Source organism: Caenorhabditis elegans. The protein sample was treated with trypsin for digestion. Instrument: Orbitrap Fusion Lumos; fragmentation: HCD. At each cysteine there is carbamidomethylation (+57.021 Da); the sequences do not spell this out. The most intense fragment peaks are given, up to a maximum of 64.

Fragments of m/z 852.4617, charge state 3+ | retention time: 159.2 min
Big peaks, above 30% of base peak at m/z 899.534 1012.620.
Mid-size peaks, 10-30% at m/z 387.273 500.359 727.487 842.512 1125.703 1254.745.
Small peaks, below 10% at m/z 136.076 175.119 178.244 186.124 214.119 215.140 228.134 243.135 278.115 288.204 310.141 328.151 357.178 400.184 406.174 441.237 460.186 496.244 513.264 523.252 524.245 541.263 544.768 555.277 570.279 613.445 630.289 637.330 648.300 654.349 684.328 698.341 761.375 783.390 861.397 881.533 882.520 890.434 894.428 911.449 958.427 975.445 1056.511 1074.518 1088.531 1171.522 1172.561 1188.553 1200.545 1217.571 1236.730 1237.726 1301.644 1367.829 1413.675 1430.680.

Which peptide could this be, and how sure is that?
VNPTELEQYNIEILGDNLIVIR (prob. 0.99)

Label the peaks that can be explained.
y8 899.534
y9 1012.620
y10 1125.703
y11 1254.745
y6 727.487
y7 842.512
y3 387.273
y4 500.359
b2 214.119
y1 175.119
b6 654.349
b8 911.449
b11 1301.644
b10 1188.553
internal-PTELEQ 698.341
y2 288.204
b9 1074.518
internal-YN 278.115
b7 783.390
internal-PTELE 570.279
internal-PTE-H2O 310.141
internal-PTE 328.151
y5 613.445
internal-EL 243.135
b5-H2O 523.252
b5 541.263
y12 1367.829
internal-EL-CO 215.140
internal-PTEL 441.237
b12 1430.680
Y immonium 136.076
internal-NIE 357.178
internal-NI 228.134
internal-QYN 406.174
y11-NH3 1237.726
y11-H2O 1236.730
internal-LGDN 400.184
b8-NH3 894.428
a2 186.124
b9-H2O 1056.511
b10-NH3 1171.522

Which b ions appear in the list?
b2, b5, b6, b7, b8, b9, b10, b11 and b12.

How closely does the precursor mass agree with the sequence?
Error in ppm: -0.4 (calculated m/z 852.4620).

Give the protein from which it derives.
Vitellogenin-3 (vit-3, Q9N4J2), residues 1387 to 1408 (not unique: other genes encoding it, 2).

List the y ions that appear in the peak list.
y1, y2, y3, y4, y5, y6, y7, y8, y9, y10, y11 and y12.